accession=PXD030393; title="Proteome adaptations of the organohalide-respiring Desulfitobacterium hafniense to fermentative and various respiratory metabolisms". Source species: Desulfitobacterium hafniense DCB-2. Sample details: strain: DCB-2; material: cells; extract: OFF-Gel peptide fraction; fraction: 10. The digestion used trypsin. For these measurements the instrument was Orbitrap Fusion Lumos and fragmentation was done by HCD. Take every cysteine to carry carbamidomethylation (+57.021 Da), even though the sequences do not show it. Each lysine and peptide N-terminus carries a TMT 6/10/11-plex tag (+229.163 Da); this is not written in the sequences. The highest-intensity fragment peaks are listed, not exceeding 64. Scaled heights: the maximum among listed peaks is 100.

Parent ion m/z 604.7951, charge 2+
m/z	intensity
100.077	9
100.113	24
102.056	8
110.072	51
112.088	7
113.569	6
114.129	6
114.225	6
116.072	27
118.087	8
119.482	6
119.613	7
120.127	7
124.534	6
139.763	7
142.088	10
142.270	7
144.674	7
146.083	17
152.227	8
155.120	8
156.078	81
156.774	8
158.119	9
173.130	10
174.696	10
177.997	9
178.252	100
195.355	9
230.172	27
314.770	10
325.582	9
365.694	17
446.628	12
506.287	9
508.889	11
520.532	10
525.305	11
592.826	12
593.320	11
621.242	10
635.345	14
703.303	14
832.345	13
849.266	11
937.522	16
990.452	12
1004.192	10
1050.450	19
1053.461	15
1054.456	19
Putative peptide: FESHGCSR
Assignment confidence: highly likely, 90%
Mods: only the fixed ones
Chemical formula: C47[13C]4H78N15[15N]O16S
Precursor error: +12.4 ppm
Cleavages seen: 4 of 7
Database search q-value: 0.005
Protein: Urocanate reductase (Dhaf_0574, B8FUZ4)
Organism: Desulfitobacterium hafniense
Measured neutral mass: 1207.576 Da
Marked peaks: [(102.06, "imm E"), (110.07, "imm H"), (112.09, "imm R-NH3"), (230.17, "cleaved tag"), (365.69, "b4++"), (506.29, "b2"), (593.32, "b3"), (703.30, "y6"), (832.35, "y7")]